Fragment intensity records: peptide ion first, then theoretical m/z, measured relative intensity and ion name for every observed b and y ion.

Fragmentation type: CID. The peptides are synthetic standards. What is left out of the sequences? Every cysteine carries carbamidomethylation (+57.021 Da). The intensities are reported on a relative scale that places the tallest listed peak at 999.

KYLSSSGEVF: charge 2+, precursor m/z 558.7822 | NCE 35
166.086	174	y(1)+
265.155	141	y(2)+
290.160	1	b(5)++
292.166	19	b(2)+
362.187	3	b(7)++
394.197	9	y(3)+
405.250	134	b(3)+
426.709	63	b(8)++
451.219	19	y(4)+
476.243	369	b(9)++
492.282	102	b(4)+
538.251	30	y(5)+
579.314	51	b(5)+
625.283	56	y(6)+
666.346	42	b(6)+
712.315	126	y(7)+
723.367	18	b(7)+
825.399	26	y(8)+
852.410	422	b(8)+
951.478	999	b(9)+
988.462	2	y(9)+

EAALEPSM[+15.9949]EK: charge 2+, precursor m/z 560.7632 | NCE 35
201.087	13	b(2)+
272.124	42	b(3)+
276.155	6	y(2)+
304.141	1	y(5)++
385.208	43	b(4)+
423.191	7	y(3)+
425.205	28	y(7)++
460.723	40	y(8)++
496.242	257	y(9)++
510.223	11	y(4)+
514.251	139	b(5)+
607.276	999	y(5)+
611.304	2	b(6)+
698.336	1	b(7)+
736.318	385	y(6)+
845.371	3	b(8)+
849.402	83	y(7)+
920.439	51	y(8)+
974.414	4	b(9)+
991.477	1	y(9)+

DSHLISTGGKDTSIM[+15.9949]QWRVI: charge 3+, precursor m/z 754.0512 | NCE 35
227.108	25	b(4)++
231.170	16	y(2)+
287.179	9	y(4)++
327.166	15	b(6)++
340.125	145	b(3)+
351.208	18	y(5)++
387.271	133	y(3)+
406.201	23	b(8)++
453.209	287	b(4)+
481.268	30	y(7)++
498.759	61	b(10)++
556.273	95	b(11)++
566.293	287	b(5)+
573.351	197	y(4)+
575.308	89	y(9)++
650.312	131	b(13)++
653.325	128	b(6)+
696.869	848	y(11)++
701.409	388	y(5)+
706.854	227	b(14)++
725.380	292	y(12)++
780.372	92	b(15)++
804.414	271	y(14)++
811.394	73	b(8)+
844.401	100	b(16)++
847.930	999	y(15)++
848.445	999	y(6)+
868.416	97	b(9)+
904.472	924	y(16)++
937.441	360	b(17)++
961.014	313	y(17)++
961.529	425	y(7)+
996.511	78	b(10)+
1015.492	194	b(18)++
1029.544	64	y(18)++
1048.561	102	y(8)+
1065.026	170	b(19)++
1111.538	29	b(11)+
1149.609	85	y(9)+
1212.585	15	b(12)+
1264.635	54	y(10)+
1299.618	9	b(13)+
1392.730	6	y(11)+
1412.702	3	b(14)+
1694.853	2	y(15)+

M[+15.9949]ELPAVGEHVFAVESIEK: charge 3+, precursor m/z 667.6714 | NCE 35
195.123	12	y(3)++
276.155	3	y(2)+
277.085	56	b(2)+
303.161	1	y(5)++
388.213	4	y(7)++
389.239	6	y(3)+
390.169	165	b(3)+
461.748	1	y(8)++
476.271	17	y(4)+
487.222	8	b(4)+
490.729	16	b(9)++
511.282	2	y(9)++
540.263	29	b(10)++
558.259	6	b(5)+
579.811	18	y(10)++
605.314	13	y(5)+
613.797	5	b(11)++
644.333	6	y(11)++
649.316	20	b(12)++
657.328	16	b(6)+
672.843	4	y(12)++
704.383	13	y(6)+
714.349	1	b(7)+
722.378	31	y(13)++
757.896	23	y(14)++
775.420	23	y(7)+
806.422	999	y(15)++
806.887	999	b(15)++
843.392	5	b(8)+
862.965	256	y(16)++
863.429	256	b(16)++
922.488	55	y(8)+
927.951	32	b(17)++
980.451	2	b(9)+
1021.556	18	y(9)+
1079.519	1	b(10)+
1158.615	3	y(10)+
1226.587	1	b(11)+
1287.658	1	y(11)+
1297.625	1	b(12)+
1344.679	3	y(12)+
1443.748	1	y(13)+
1514.785	1	y(14)+

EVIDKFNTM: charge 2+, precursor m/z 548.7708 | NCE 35
150.058	1	y(1)+
229.118	394	b(2)+
251.106	396	y(2)+
293.166	4	b(5)++
320.660	3	y(5)++
342.202	135	b(3)+
365.149	104	y(3)+
378.173	25	y(6)++
423.721	24	b(7)++
434.715	786	y(7)++
457.229	84	b(4)+
474.245	144	b(8)++
484.250	61	y(8)++
512.217	215	y(4)+
585.324	39	b(5)+
640.312	284	y(5)+
732.393	38	b(6)+
755.339	999	y(6)+
846.436	135	b(7)+
868.423	935	y(7)+
947.483	174	b(8)+
967.492	5	y(8)+

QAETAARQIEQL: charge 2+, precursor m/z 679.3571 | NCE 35
200.103	11	b(2)+
260.160	167	y(2)+
329.146	51	b(3)+
364.688	6	b(7)++
389.203	136	y(3)+
428.717	10	b(8)++
429.246	5	y(7)++
430.193	29	b(4)+
485.259	51	b(9)++
501.230	46	b(5)+
502.287	59	y(4)+
515.288	21	y(9)++
549.781	158	b(10)++
572.267	53	b(6)+
579.809	15	y(10)++
613.810	999	b(11)++
630.346	85	y(5)+
728.369	103	b(7)+
786.447	214	y(6)+
856.427	118	b(8)+
857.484	285	y(7)+
928.521	98	y(8)+
969.511	638	b(9)+
1029.569	129	y(9)+
1098.554	604	b(10)+
1158.611	86	y(10)+
1226.612	5	b(11)+
1229.648	6	y(11)+

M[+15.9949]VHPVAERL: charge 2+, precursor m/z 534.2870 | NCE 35
241.115	1	b(4)++
247.111	31	b(2)+
288.203	43	y(2)+
294.179	1	y(5)++
326.168	1	b(6)++
342.706	68	y(6)++
384.170	322	b(3)+
411.235	505	y(7)++
417.246	23	y(3)+
460.769	14	y(8)++
468.740	160	b(8)++
481.223	33	b(4)+
488.283	97	y(4)+
580.291	30	b(5)+
587.351	44	y(5)+
651.328	18	b(6)+
684.404	999	y(6)+
780.371	36	b(7)+
821.463	162	y(7)+
920.531	9	y(8)+
936.472	11	b(8)+

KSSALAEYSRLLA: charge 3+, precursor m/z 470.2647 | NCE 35
152.087	1	b(3)++
203.139	28	y(2)+
216.134	1	b(2)+
236.666	1	y(4)++
244.147	15	b(5)++
279.666	21	b(6)++
280.182	21	y(5)++
303.166	3	b(3)+
316.223	13	y(3)+
344.187	53	b(7)++
361.713	78	y(6)++
374.203	8	b(4)+
425.719	109	b(8)++
426.235	64	y(7)++
461.753	37	y(8)++
469.235	1	b(9)++
472.324	1	y(4)+
487.287	40	b(5)+
518.295	3	y(9)++
547.285	68	b(10)++
558.325	48	b(6)+
559.356	115	y(5)+
597.330	5	y(11)++
603.828	513	b(11)++
640.846	2	y(12)++
660.370	999	b(12)++
687.367	66	b(7)+
722.420	71	y(6)+
850.430	14	b(8)+
851.462	13	y(7)+
922.499	1	y(8)+